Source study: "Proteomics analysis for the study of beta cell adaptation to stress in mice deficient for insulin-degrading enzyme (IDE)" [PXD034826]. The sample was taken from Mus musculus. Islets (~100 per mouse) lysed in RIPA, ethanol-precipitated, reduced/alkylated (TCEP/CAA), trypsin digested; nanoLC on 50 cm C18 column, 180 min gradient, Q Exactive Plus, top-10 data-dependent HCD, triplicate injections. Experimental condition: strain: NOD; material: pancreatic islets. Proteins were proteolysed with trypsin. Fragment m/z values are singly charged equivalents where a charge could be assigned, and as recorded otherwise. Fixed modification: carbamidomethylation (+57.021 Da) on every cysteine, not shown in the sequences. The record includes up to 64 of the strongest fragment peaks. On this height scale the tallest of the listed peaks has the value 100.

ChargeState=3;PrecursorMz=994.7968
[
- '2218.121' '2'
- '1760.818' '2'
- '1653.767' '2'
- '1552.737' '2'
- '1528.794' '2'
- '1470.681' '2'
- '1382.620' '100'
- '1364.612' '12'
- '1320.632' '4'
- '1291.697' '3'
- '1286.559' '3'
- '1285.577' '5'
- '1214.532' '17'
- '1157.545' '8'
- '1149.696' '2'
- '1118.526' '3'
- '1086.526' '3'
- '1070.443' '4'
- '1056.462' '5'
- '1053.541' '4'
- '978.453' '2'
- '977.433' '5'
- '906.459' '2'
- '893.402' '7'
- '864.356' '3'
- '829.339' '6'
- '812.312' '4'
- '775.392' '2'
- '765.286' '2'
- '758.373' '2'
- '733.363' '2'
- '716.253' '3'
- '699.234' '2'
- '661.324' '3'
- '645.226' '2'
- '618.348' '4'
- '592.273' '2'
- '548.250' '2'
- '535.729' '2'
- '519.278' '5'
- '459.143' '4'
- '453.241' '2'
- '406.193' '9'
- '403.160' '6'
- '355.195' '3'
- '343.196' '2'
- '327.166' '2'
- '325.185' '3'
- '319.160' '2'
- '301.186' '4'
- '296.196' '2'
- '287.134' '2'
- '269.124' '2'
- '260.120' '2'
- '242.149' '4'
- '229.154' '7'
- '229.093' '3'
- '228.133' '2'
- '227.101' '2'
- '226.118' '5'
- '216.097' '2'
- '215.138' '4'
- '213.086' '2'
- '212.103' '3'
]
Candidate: NNDDWALSATLQTGLPAGTYCDVISGDK
P(correct): 0.99
Elemental formula: C127H196N34O47S
Monoisotopic mass: 2981.3713 Da
Mass error: -0.9 ppm
Share of listed intensity explained: 70%
Bonds covered: 17 of 27
Neutral mass: 2981.369 Da
Order taken from the database: S8-Q12, G14-L15, G18-T19, G26-K28
Fragment annotation:
| m/z | ion |
|---|---|
| 319.160 | y3+ |
| 406.193 | y4+ |
| 519.278 | y5+ |
| 618.348 | y6+ |
| 733.363 | y7+ |
| 893.402 | y8+ |
| 1056.462 | y9+ |
| 1214.532 | y11+ |
| 1285.577 | y12+ |
| 1382.620 | y13+ |
| 1552.737 | y15+ |
| 1653.767 | y16+ |
| 229.093 | b2+ |
| 459.143 | b4+ |
| 645.226 | b5+ |
| 716.253 | b6+ |
| 829.339 | b7+ |
| 1364.612 | y13-H2O+ |
| 699.234 | b6-NH3+ |
| 812.312 | b7-NH3+ |
| 1070.443 | b10-H2O+ |
| 215.138 | TL internal |
| 226.118 | PAG internal |
| 242.149 | LQ internal |
| 269.124 | QTG-H2O internal |
| 287.134 | QTG internal |
| 325.185 | TLQ-H2O internal |
| 327.166 | PAGT internal |
| 343.196 | TLQ internal |